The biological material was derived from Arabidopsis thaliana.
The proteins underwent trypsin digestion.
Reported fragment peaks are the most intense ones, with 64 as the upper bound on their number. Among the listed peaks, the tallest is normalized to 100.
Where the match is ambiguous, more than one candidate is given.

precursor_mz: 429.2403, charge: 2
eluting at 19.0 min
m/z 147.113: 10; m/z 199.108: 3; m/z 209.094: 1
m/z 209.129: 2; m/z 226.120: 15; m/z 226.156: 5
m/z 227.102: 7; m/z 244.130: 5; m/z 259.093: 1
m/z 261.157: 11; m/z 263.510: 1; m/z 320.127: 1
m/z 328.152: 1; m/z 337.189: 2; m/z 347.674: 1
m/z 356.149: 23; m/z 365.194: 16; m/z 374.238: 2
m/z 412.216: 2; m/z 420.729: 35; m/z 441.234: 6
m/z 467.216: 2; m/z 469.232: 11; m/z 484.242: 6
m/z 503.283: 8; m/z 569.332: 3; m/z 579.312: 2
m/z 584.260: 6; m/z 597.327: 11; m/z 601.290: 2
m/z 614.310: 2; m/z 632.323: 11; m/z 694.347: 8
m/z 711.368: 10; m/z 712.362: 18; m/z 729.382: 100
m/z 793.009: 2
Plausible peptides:
  KPEEINK (confidence 99%)
Modifications: none
Error: +0.7 ppm
Cleavages seen: 6 of 6
Precursor neutral mass: 856.466 Da
Order not fixed by the main ion series: none
Interpreted peaks:
729.382,y6
420.729,prec-NH3++
356.149,internal PEE
712.362,y6-NH3
365.194,y6++
597.327,b5
469.232,internal PEEI
261.157,y2
632.323,y5
711.368,b6
147.113,y1
694.347,b6-NH3
503.283,y4
227.102,internal PE
484.242,b4
244.130,y2-NH3
226.156,b2
199.108,internal PE-CO
569.332,a5
467.216,b4-NH3
209.129,b2-NH3
614.310,y5-H2O
337.189,b3-H2O
579.312,b5-H2O
374.238,y3
259.093,internal EE
347.674,b6-NH3++
209.094,internal PE-H2O